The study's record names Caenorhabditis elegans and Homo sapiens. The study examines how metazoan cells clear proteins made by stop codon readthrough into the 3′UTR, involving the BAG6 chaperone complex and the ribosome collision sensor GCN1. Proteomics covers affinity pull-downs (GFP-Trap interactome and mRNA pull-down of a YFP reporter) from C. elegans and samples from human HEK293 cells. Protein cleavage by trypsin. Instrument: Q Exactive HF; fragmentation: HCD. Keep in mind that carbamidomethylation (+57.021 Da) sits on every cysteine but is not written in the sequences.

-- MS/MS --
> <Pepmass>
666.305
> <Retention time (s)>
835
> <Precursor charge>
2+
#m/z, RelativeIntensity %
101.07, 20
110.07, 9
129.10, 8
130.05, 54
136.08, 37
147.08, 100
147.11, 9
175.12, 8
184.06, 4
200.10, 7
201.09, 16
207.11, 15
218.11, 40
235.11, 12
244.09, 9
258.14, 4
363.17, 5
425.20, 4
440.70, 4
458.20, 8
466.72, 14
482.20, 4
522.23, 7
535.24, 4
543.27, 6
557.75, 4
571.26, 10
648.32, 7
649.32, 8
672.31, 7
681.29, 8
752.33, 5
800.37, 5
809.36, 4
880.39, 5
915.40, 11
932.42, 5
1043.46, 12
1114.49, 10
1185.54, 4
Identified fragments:
mz,ion
147.08,y1
218.11,y2
235.11,b2
363.17,b3
571.26,b5
672.31,b6
800.37,b7
915.40,b8
458.20,b8^2
1043.46,b9
522.23,b9^2
1114.49,b10
557.75,b10^2
1185.54,b11
130.05,y1-NH3
200.10,y2-H2O
201.09,y2-NH3
880.39,y8-H2O
440.70,y8-H2O^2
207.11,a2
543.27,a5
244.09,int QD
482.20,int HTQD
101.07,Imm-Q
110.07,Imm-H
136.08,Imm-Y
Call: YAQAHTQDQAAQ (confident, 99%)
Modified residues: none; Calculated mass: 1330.5902 Da; Share of listed intensity explained: 82%; Cleavages seen: 9 of 11; Protein match: Nose resistant-to-fluoxetine protein N-terminal domain-containing protein (ndg-4, G5EF61); Residues: 676-687; Organism: Caenorhabditis elegans; Neutral mass: 1330.595 Da